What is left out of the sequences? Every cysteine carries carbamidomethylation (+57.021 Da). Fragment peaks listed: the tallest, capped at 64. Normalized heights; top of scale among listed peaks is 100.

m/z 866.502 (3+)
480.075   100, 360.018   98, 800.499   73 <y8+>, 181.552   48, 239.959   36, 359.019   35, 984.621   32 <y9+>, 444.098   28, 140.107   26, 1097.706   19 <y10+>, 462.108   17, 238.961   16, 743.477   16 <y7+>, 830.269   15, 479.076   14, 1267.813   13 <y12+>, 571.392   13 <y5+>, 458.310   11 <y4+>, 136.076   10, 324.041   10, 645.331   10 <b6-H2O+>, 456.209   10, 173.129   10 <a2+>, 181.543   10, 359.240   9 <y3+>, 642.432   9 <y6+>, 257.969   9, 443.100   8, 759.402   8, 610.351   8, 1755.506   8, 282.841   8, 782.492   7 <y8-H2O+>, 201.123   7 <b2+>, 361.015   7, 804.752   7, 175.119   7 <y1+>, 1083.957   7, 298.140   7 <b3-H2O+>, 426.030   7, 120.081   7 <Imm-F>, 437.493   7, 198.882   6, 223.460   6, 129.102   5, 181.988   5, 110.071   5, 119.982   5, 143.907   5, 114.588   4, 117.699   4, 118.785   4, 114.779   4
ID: SLDSFLLSPEAAVGLLK(+56.03)GTALVLAR (confidence 40%); else other (confidence 60%)
Neutral mass: 2596.484 Da

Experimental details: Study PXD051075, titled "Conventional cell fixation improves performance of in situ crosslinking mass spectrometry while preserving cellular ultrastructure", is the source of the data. Species listed for the study: Escherichia coli and Homo sapiens. Conditions of this sample: strain: A549; material: cells; treatment: no fixation; dose: 1 mM labeling reagent; time: 30 min labeling; medium: Ham's F-12K with 10% FBS. For digestion, trypsin was used. MS2 spectra: HCD, acquired on Orbitrap Eclipse.